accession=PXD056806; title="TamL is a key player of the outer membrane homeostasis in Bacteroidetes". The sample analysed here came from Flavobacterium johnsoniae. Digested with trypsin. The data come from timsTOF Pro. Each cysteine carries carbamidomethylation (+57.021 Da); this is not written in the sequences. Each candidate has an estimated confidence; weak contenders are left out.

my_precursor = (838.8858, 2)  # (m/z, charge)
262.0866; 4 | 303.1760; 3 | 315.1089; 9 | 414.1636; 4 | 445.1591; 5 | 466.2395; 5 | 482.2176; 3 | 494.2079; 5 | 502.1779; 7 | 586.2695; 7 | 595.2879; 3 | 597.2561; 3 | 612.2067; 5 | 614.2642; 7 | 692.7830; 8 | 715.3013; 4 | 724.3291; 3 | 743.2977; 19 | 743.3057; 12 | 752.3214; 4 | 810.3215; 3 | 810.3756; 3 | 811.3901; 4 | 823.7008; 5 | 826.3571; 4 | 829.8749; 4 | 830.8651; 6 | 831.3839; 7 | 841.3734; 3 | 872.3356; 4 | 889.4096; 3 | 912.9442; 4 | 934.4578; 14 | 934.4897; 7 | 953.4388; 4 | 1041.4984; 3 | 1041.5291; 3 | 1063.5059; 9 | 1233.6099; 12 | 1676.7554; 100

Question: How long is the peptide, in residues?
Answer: Peptide length = 14 residues.

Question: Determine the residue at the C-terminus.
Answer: Arginine, symbol R.

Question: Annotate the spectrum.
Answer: 303.18 [y2]; 315.11 [b3]; 466.24 [y3]; 586.27 [a6]; 595.29 [y4]; 614.26 [b6]; 724.33 [y5]; 743.31 [b7]; 810.38 [y13 2+]; 829.87 [p-H2O 2+]; 934.46 [y7]; 953.44 [b9]; 1063.51 [y8]; 1233.61 [y10]; 1676.76 [p]

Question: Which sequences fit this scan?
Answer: GPCEGLEPLEEYQR
Conf.: near certain, 99%

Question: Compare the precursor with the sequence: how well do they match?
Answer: theoretical_mz=838.8829; error=+3.5 ppm.

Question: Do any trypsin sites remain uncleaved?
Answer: Zero.

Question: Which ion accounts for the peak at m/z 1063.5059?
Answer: Ion: y8. m/z: 1063.5059. Corresponds to the last 8 residues (EPLEEYQR), charge 1+.

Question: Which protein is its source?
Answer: UvrABC system protein C (uvrC, A5FM03), residues 180 to 193.